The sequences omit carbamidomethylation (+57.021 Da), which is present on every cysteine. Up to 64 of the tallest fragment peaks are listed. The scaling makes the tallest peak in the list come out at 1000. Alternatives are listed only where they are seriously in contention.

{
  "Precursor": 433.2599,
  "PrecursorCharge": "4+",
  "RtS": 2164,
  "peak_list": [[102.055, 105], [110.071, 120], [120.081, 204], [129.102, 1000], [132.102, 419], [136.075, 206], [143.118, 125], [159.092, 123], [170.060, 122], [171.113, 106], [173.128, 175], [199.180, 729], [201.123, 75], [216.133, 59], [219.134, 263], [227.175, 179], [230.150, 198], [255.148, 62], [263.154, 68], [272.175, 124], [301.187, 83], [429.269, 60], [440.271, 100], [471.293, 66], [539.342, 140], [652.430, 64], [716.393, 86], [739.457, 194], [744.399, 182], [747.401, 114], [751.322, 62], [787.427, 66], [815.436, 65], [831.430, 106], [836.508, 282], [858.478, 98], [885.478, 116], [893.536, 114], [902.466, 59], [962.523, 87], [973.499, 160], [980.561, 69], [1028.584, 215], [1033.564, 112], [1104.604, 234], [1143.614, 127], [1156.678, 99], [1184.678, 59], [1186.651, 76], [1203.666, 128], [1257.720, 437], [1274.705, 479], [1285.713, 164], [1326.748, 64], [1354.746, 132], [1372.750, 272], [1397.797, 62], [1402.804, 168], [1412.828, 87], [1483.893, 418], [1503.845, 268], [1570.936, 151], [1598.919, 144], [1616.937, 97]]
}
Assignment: LITKAVAASKERSGVSL
Chance of being right: 0.99
Formula: C75H136N22O24
Precursor error: +0.4 ppm
Share of listed intensity explained: 37%
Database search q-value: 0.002
Order not fixed by the main ion series: S9-K10, E11-G14
Peak identities: [(102.06, "E immonium"), (132.10, "y1"), (199.18, "a2"), (201.12, "y2-H2O"), (219.13, "y2"), (227.18, "b2"), (301.19, "TKA internal"), (747.40, "y7"), (962.52, "y9"), (1033.56, "y10"), (1104.60, "y11"), (1186.65, "y12-NH3"), (1203.67, "y12"), (1274.71, "y13"), (1402.80, "y14"), (1412.83, "b14"), (1503.85, "y15"), (1570.94, "a16"), (1598.92, "b16"), (1616.94, "y16")]

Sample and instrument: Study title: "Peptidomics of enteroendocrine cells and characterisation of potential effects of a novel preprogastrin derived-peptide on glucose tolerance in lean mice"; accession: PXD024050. Biological source: Mus musculus. Digestion enzyme: none used. Data acquired on Q Exactive.